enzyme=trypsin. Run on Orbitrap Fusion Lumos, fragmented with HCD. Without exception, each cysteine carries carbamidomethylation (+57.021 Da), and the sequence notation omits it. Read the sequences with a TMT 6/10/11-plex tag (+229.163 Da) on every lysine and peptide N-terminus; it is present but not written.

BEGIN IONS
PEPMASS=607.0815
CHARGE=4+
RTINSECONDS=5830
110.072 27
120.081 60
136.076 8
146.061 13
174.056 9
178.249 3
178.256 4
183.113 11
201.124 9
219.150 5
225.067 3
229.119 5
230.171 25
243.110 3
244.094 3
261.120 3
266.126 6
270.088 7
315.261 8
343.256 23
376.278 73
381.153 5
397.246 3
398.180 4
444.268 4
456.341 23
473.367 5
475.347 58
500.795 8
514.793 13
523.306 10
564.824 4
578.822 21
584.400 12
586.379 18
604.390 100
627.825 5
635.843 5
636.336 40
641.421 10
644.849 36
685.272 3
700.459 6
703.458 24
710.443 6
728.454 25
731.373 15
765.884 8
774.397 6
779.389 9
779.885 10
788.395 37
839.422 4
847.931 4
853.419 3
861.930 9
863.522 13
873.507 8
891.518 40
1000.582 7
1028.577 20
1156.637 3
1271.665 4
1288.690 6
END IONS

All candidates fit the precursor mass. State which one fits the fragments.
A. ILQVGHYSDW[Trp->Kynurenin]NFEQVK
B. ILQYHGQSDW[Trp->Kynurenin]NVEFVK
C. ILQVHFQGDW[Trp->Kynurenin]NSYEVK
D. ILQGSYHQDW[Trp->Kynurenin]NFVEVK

D, ILQGSYHQDW[Trp->Kynurenin]NFVEVK.

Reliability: 90%
Ion assignments:
* 110.072 = immonium H
* 120.081 = immonium F
* 136.076 = immonium Y
* 201.124 = VE-CO internal
* 229.119 = VE internal
* 230.171 = tag ion
* 244.094 = QD internal
* 266.126 = HQ internal
* 315.261 = a1
* 343.256 = b1
* 376.278 = y1
* 381.153 = HQD internal
* 456.341 = b2
* 475.347 = y2
* 514.793 = b7²⁺
* 578.822 = b8²⁺
* 584.400 = b3
* 586.379 = y3-H2O
* 604.390 = y3
* 627.825 = b9-NH3²⁺
* 636.336 = b9²⁺
* 641.421 = b4
* 700.459 = a5
* 703.458 = y4
* 710.443 = b5-H2O
* 728.454 = b5
* 731.373 = b10²⁺
* 779.389 = b11-H2O²⁺
* 779.885 = b11-NH3²⁺
* 788.395 = b11²⁺
* 853.419 = b12-NH3²⁺
* 861.930 = b12²⁺
* 863.522 = a6
* 873.507 = b6-H2O
* 891.518 = b6
* 1000.582 = a7
* 1028.577 = b7
* 1156.637 = b8
* 1271.665 = b9